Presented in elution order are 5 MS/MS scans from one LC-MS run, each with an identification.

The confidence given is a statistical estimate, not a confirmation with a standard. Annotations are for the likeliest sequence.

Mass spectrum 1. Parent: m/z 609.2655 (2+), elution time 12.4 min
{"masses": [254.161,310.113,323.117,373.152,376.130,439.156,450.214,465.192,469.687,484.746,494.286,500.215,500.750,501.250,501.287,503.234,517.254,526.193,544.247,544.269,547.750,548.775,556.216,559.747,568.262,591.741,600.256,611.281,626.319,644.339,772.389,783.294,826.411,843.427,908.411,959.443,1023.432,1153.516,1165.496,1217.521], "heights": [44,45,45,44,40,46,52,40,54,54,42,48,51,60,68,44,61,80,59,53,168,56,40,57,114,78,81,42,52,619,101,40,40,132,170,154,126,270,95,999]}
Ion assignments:
ion	m/z
y(7)	908.411
y(8) +D	1023.432
b(3) +GHD	310.113
b(4) +E	439.156
b(5) +S	526.193
b(7) +QE	783.294
y(8)-64	959.443
parent-18^2	600.256
parent	1217.521
Sequence: GHDESQEM[Oxidation]LR
Probability: 90%
Elemental formula: C47H76N16O20S
Source protein: Chemotaxis protein methyltransferase (CCNA_00444, A0A0H3C6W0)
Taxon: Caulobacter vibrioides
Precursor neutral mass: 1216.516 Da
Stretches of unproven order: G1-H2, Q6-E7, M8-R10

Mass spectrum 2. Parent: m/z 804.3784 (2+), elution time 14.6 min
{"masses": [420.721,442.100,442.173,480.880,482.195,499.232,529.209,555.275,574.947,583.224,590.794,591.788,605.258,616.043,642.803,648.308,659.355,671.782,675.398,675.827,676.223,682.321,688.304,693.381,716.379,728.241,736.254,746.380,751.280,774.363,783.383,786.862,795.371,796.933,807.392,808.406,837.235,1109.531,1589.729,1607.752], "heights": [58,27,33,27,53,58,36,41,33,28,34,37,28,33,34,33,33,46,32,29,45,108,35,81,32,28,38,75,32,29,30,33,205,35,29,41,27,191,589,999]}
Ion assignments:
ion	m/z
y(5)	659.355
y(6) +D	774.363
y(9) +PTH	1109.531
y(9)^2	555.275
y(10)^2 +A	590.794
b(6)	499.232
b(6)-17	482.195
parent-18^2	795.371
Sequence: QGGANAPTHDQIENR
Probability: 90%
Elemental formula: C64H102N24O25
Source protein: Parvulin-like PPIase (CCNA_01759, A0A0H3C8Y4)
Taxon: Caulobacter vibrioides
Precursor neutral mass: 1606.742 Da
Stretches of unproven order: Q1-N5, P7-H9, Q11-R15

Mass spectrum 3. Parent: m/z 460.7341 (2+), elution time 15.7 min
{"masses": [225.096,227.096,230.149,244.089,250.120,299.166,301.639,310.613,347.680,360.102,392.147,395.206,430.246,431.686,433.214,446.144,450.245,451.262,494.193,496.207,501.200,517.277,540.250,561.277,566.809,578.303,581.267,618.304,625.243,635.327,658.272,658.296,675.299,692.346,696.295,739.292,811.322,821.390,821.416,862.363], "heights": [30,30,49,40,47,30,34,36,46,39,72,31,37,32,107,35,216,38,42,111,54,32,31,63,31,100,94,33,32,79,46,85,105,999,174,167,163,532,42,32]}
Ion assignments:
ion	m/z
y(3) +FQR	450.245
y(4) +Q	578.303
y(5) +G	635.327
y(6) +G	692.346
y(7) +E	821.390
y(4)-17	561.277
y(5)-17	618.304
Sequence: VEGGQFQR
Probability: 99%
Elemental formula: C39H61N13O13
Source protein: Uncharacterized protein (CCNA_02105, A0A0H3CB42)
Taxon: Caulobacter vibrioides
Precursor neutral mass: 919.454 Da
Stretches of unproven order: F6-R8

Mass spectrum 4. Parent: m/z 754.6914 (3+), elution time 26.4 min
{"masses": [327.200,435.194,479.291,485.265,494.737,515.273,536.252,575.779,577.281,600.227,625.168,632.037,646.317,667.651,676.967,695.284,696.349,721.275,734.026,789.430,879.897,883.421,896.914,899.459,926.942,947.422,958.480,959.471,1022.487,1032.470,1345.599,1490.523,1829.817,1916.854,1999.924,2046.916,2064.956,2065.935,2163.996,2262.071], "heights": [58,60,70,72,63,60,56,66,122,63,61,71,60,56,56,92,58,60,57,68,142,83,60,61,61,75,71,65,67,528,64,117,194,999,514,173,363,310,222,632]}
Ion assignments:
ion	m/z
y(8)^2	494.737
y(15)^2	879.897
y(16) +A	1829.817
y(17) +S	1916.854
y(18)^2 +F	1032.470
b(9)^2	485.265
y(7)-18^2	435.194
y(18)-64	1999.924
y(18)-17	2046.916
parent	2262.071
Sequence: VVFSADRPPSAM[Oxidation]TEM[Oxidation]DAHLR
Probability: 90%
Elemental formula: C95H152N28O32S2
Source protein: Chromosomal replication initiator protein DnaA (dnaA, B8GWW5)
Taxon: Caulobacter vibrioides
Precursor neutral mass: 2261.052 Da
Stretches of unproven order: D6-P9, S10-M12, T13-R20

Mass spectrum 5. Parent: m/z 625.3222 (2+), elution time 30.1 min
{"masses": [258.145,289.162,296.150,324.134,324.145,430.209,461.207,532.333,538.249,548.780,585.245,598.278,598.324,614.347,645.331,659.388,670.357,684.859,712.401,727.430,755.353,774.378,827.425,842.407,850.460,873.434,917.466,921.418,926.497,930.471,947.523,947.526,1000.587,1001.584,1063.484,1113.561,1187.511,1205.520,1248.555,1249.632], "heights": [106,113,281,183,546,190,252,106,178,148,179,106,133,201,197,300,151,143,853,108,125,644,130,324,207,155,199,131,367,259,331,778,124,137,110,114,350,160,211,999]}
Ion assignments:
ion	m/z
y(6)	712.401
y(7) +D	827.425
y(8) +V	926.497
b(2) +HW	324.145
b(4) +VD	538.249
y(5)-17	598.324
a(2)	296.150
parent	1249.632
Sequence: HWVDPTEPLR
Probability: 90%
Elemental formula: C57H84N16O16
Source protein: ATP-dependent helicase, dinG family (CCNA_02118, A0A0H3C881)
Taxon: Caulobacter vibrioides
Precursor neutral mass: 1248.630 Da
Stretches of unproven order: H1-W2, P5-R10

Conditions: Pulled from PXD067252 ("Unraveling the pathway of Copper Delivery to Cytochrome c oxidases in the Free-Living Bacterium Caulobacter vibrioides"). The sample comes from Caulobacter vibrioides NA1000. Sample details: strain: NA1000; material: whole cells. The digesting enzyme was trypsin. Mass spectrometer: timsTOF Pro.